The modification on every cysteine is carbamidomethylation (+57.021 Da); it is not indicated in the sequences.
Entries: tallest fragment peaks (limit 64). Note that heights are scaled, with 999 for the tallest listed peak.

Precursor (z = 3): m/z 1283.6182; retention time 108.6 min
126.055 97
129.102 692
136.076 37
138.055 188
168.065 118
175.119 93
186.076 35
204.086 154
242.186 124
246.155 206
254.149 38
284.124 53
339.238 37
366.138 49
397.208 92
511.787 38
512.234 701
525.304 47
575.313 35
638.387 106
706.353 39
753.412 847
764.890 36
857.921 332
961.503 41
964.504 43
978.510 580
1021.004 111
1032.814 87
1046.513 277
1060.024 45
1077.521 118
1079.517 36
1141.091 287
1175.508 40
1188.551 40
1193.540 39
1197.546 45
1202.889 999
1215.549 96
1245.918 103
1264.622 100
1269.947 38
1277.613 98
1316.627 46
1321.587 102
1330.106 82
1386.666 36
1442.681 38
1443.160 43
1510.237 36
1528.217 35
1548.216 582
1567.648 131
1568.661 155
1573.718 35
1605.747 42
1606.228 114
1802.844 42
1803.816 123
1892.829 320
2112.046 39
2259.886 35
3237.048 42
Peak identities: y1 = 175.12, b2 = 242.19, y2 = 246.16, b5-H2O 2+ = 254.15, internal-PGE = 284.12, b3 = 339.24, internal-PGEI = 397.21, internal-PGEID = 512.23, b5 = 525.30, y5 = 575.31, b6 = 638.39, y6 = 706.35, b7 = 753.41, b9 = 964.50, b18 2+ = 978.51, y9 = 1077.52, b21 2+ = 1141.09, y10-NH3 = 1175.51, y32 3+ = 1202.89, parent-NH3 3+ = 1277.61, y11 = 1321.59, y25 2+ = 1442.68, y27 2+ = 1548.22, y13 = 1567.65, y13 13C = 1568.66, y32 2+ = 1803.82, y16 = 1892.83
Best match: LKPGEIDPNPETKPARPDPIDMDEDELEMLSEAR isolated at M+1 (0.90)
Elemental formula: C163H263N43O60S2 | Share of listed intensity explained: 64% | Bond coverage: 14 of 33 | Protein: Cell division cycle 5-like protein (CDC5L, Q99459) | Position in protein: 123-156 | Order not fixed by the main ion series: L1-K2, G4-E5, P8-N9, P10-D18, P19-D21, M22-D23, E24-D25, E26-E28, L30-E32

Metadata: The sample analysed here came from Homo sapiens. Cell proteome digests analysed on a Q Exactive Plus, either as one unfractionated run or after strong cation exchange (SCX) peptide fractionation. Conditions of this sample: method: strong cation exchange fractionation; extract: strong cation exchange peptide fraction; fraction: SCX fraction 5. Enzyme used for proteolysis: trypsin. The experiment used HCD for fragmentation.